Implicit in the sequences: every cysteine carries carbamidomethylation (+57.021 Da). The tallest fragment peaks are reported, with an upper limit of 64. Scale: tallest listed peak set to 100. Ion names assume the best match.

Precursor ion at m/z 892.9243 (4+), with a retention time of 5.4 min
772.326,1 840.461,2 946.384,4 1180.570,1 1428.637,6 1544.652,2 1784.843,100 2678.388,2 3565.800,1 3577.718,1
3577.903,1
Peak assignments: 1784.843 is parent^2+
Hits: {"GENSTANGIRSQVGIVENAEEAESSVHGQAGQNTK": "35%"}

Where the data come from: The sample is from Mus musculus. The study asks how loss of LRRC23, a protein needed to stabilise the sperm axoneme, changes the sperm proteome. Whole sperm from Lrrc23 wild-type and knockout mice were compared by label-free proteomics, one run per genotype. Protease used: trypsin. These spectra were measured on timsTOF Pro.